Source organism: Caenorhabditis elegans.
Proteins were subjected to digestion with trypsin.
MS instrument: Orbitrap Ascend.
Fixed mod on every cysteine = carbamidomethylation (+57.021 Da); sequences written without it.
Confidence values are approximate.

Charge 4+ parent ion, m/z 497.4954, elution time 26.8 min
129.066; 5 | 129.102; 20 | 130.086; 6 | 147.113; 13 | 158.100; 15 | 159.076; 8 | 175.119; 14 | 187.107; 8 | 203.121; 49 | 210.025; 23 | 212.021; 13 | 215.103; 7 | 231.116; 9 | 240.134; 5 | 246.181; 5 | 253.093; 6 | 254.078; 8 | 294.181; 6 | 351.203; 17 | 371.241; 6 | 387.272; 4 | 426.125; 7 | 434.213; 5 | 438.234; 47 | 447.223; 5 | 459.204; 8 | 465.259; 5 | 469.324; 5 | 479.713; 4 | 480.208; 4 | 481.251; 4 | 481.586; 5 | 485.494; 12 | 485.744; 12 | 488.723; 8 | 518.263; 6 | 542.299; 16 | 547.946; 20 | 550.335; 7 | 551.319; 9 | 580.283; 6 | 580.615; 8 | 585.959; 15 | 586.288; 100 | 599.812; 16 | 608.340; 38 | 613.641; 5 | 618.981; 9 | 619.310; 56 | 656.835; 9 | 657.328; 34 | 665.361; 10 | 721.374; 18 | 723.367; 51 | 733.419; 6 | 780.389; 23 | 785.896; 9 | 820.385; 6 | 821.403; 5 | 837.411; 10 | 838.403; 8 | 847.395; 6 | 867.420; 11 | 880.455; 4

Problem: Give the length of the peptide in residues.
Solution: 17 residues in total.

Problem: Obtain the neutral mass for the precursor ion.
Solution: With 1.00728 as the proton mass, (m/z − 1.00728) × 4 = 1985.952 Da.

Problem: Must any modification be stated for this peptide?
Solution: Yes, it is modified: deamidation on N7.

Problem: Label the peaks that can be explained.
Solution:
175.119 → y1 +R
371.241 → y3 +PV
542.299 → y9^2+
599.812 → y10^2+ +D
657.328 → y11^2+ +N(deam)
721.374 → y12^2+ +K
481.251 → y12^3+
785.896 → y13^2+ +E
547.946 → y14^3+ +A
586.288 → y15^3+ +D
619.310 → y16^3+ +V
231.116 → b2 +MV
203.121 → a2
481.586 → y12^3+ 13C

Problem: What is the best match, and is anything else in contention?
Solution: MVDAEKN(deam)DANIREEPVR
Match probability: 0.98